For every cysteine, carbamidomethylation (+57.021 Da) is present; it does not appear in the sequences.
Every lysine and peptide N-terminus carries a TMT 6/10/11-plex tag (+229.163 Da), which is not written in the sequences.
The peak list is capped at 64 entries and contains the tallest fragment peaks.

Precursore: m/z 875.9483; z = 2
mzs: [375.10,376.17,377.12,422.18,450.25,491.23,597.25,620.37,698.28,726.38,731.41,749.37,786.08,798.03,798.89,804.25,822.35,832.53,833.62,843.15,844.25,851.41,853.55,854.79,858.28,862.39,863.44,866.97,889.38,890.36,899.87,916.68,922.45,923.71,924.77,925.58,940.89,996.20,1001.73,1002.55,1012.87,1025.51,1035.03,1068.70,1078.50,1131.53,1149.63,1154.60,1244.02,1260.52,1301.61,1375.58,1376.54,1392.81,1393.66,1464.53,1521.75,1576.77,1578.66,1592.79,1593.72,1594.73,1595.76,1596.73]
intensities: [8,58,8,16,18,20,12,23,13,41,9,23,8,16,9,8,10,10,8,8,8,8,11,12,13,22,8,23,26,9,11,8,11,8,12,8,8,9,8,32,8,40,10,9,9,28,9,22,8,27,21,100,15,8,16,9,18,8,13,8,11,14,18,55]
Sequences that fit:
1. GYFEYIEEN(deam)K (99%)
Modifications: deamidation on N9
Formula: C76[13C]8H121N13[15N]2O25
Matched intensity: 58%
Cleavages seen: 8 of 9
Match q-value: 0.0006
Organism: Homo sapiens
Order not shown by the fragments: G1-Y2
Peak identities: 376.17 -> y1 | 377.12 -> y1 isotope | 422.18 -> a2 | 450.25 -> b2 | 491.23 -> y2 | 597.25 -> b3 | 620.37 -> y3 | 698.28 -> a4 | 726.38 -> b4 | 731.41 -> y4-H2O | 749.37 -> y4 | 862.39 -> y5 | 863.44 -> y5 isotope | 866.97 -> p-H2O++ | 889.38 -> b5 | 890.36 -> b5 isotope | 1002.55 -> b6 | 1025.51 -> y6 | 1131.53 -> b7 | 1154.60 -> y7 | 1260.52 -> b8 | 1301.61 -> y8 | 1375.58 -> b9 | 1376.54 -> b9 isotope

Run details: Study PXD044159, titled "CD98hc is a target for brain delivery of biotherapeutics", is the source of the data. The sample was prepared from Homo sapiens. Proteins were subjected to digestion with trypsin. Run on Orbitrap Fusion, fragmented with CID. The fragment scans are low resolution (about ±0.5 m/z).